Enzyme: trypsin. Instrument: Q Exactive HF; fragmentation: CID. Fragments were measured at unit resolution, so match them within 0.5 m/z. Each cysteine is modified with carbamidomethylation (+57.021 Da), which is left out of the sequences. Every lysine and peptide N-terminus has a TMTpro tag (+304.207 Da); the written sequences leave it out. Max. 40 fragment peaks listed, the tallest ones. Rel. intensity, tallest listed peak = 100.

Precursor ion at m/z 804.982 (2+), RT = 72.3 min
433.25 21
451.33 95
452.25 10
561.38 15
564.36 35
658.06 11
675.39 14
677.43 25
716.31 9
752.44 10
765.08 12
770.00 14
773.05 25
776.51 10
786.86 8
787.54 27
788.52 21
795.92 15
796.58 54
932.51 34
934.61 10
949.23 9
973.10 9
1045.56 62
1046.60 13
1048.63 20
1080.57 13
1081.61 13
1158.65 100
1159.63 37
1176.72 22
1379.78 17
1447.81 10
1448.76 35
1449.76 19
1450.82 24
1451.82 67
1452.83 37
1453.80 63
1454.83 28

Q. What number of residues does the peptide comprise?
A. Residues: 8.

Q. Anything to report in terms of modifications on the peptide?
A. No modifications to list.

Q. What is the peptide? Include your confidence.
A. QQNEQLIK (99%)

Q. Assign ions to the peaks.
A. 451.33: y1, 564.36: y2, 677.43: y3, 934.61: y5, 1048.63: y6, 1176.72: y7, 433.25: b1, 561.38: b2, 675.39: b3, 932.51: b5, 1045.56: b6, 1158.65: b7, 787.54: y4-H2O or b4-NH3, 795.92: precursor-H2O++, 452.25: y1 M+1, 1046.60: b6 M+1, 1159.63: b7 M+1

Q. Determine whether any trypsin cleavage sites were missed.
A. No missed sites.

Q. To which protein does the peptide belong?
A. Centromere-associated protein E (CENPE, Q02224), residues 2561 to 2568.

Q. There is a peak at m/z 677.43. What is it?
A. That peak, m/z 677.43, is y3: the last 3 residues (LIK), charge 1+.